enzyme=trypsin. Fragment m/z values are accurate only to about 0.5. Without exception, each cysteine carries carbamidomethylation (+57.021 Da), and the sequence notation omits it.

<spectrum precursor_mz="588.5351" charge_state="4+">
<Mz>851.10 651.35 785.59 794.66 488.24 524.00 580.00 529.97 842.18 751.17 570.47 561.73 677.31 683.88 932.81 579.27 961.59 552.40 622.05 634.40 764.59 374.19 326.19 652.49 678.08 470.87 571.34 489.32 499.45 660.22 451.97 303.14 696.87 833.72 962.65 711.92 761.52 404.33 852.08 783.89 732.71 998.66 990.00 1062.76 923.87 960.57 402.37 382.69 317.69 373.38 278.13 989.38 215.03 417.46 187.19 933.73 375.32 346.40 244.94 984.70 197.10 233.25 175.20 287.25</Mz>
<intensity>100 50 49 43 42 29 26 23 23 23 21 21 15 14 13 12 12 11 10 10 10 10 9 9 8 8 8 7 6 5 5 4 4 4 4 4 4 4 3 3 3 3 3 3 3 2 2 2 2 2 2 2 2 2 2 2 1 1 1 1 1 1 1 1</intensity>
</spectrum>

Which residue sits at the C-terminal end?
The residue is arginine (R).

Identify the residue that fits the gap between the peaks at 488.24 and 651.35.
Measured gap 163.11 versus residue mass 163.06: a match to tyrosine (Y).

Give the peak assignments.
374.19 y3 | 488.24 y4 | 651.35 y5 | 326.19 y5++ | 382.69 y6++ | 580.00 y9++ | 751.17 b12++ | 794.66 b13++ | 529.97 b13+++ | 851.10 b14++ | 932.81 b15++ | 622.05 b15+++ | 683.88 b17+++ | 785.59 b13-H2O++ | 842.18 b14-H2O++ | 677.31 b11++ or b6-H2O | 375.32 y3 isotope | 489.32 y4 isotope | 652.49 y5 isotope

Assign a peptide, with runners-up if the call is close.
SDQHNLKEQLCFSLYNAQR - 99%

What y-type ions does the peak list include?
y3, y4, y5, y6 and y9.

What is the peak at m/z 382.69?
Ion y6++ is the peak at m/z 382.69: the last 6 residues (LYNAQR), charge 2+.

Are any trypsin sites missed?
1, C-terminal to K7.

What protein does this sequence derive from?
HTH-type transcriptional regulator MgrA (mgrA, P0C1S0), residues 2 to 20.